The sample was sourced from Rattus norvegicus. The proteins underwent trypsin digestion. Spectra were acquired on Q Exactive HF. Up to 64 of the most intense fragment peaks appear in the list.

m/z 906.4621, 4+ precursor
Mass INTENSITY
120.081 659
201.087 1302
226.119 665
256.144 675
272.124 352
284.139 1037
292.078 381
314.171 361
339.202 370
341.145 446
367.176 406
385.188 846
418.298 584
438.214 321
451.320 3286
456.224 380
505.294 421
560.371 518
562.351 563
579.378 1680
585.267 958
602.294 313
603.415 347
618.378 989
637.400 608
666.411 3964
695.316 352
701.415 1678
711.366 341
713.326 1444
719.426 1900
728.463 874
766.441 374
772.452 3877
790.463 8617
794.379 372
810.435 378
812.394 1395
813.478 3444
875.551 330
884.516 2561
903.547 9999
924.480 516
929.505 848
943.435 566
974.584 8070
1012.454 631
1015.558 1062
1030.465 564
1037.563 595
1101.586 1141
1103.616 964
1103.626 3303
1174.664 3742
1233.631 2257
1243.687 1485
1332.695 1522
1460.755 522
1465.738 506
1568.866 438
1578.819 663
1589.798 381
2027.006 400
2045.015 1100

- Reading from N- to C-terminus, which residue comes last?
  Lysine [K].

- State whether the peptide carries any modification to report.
  Yep: a TMTpro tag on the N-terminus, carbamidomethylation on C10 and a TMTpro tag on K27.

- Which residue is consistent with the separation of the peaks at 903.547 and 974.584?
  Between the peaks lies a gap of 71.037, matching alanine (A), for which the residue mass is 71.037.

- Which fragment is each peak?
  [(120.081, "imm F"), (201.087, "internal AE"), (256.144, "internal PW-28"), (272.124, "internal AEA"), (284.139, "internal PW"), (292.078, "internal C(+57.02)M"), (314.171, "internal IAE"), (367.176, "internal PWT-18"), (385.188, "internal PWT"), (451.320, "y1"), (456.224, "internal PWTA"), (505.294, "b2"), (562.351, "y2-17"), (579.378, "y2"), (585.267, "internal PWTAE"), (618.378, "b3"), (666.411, "y3"), (701.415, "b4-18"), (713.326, "internal PWTAEQ"), (719.426, "b4"), (772.452, "b5-18"), (790.463, "b5"), (813.478, "y4"), (875.551, "a6"), (884.516, "y5"), (903.547, "b6"), (974.584, "b7"), (1015.558, "y6"), (1103.626, "b8"), (1174.664, "b9"), (1233.631, "y8"), (1332.695, "y9"), (1460.755, "y10"), (1465.738, "b11"), (1578.819, "b12"), (1589.798, "y11"), (2027.006, "y15-18"), (2045.015, "y15")]

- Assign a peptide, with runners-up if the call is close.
  - (+304.21)-EALTAIAEAC(+57.02)MLPWTAEQVMSMAFSQK(+304.21), probability 0.99

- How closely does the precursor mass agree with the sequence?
  Expected m/z 906.4623; deviation -0.2 ppm.

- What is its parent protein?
  Cytoskeleton-associated protein 5 (Ckap5, A0A8I6ALB1), residues 701 to 727.

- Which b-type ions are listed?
  b2, b3, b4, b5, b6, b7, b8, b9, b11 and b12.